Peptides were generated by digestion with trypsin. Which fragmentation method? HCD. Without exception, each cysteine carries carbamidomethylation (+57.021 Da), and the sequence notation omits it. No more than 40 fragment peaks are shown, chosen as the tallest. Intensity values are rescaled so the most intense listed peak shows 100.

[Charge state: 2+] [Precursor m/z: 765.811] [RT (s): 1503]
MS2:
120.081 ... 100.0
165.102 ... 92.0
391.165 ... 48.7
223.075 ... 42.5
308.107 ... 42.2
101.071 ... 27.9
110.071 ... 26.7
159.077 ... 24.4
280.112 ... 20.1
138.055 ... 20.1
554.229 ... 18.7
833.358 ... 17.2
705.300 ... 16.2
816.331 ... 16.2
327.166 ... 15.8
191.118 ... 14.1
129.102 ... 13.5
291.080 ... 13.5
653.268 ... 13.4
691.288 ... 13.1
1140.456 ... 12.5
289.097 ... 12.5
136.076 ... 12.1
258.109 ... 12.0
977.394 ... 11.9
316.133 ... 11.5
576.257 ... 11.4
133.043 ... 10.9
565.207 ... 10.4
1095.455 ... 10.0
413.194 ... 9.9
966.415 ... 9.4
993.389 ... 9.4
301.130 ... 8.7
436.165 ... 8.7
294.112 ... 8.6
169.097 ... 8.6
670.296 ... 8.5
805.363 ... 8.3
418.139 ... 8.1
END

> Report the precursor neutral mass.
M = (m/z − 1.00728) × 2 = 1529.607 Da.

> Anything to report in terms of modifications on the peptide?
Yes - oxidation on M11.

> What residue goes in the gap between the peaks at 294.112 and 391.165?
A residue mass of 97.053, that of proline (P), matches the observed gap of 97.053.

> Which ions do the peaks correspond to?
223.08 is y2; 294.11 is y3; 391.17 is y4; 554.23 is y5; 691.29 is y6; 966.42 is y8; 1095.46 is y9; 308.11 is b2; 436.17 is b3; 565.21 is b4; 977.39 is b7; 1140.46 is b8; 159.08 is y2-CH4SO; 327.17 is y4-CH4SO; 280.11 is a2; 169.10 is int(PA); 258.11 is int(QE); 289.10 is int(CQ); 301.13 is int(HY); 316.13 is int(PAM[Oxidation]); 413.19 is int(FQH); 418.14 is int(CQE); 576.26 is int(FQHY); 101.07 is immonium Q; 110.07 is immonium H; 120.08 is immonium F; 133.04 is immonium C(cam); 136.08 is immonium Y

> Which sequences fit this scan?
1. FCQEFQHYPAM[Oxidation]G, 99%

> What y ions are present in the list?
y2, y3, y4, y5, y6, y8 and y9.

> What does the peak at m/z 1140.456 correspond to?
m/z 1140.456 corresponds to b8, i.e. the first 8 residues (FCQEFQHY), charge 1+.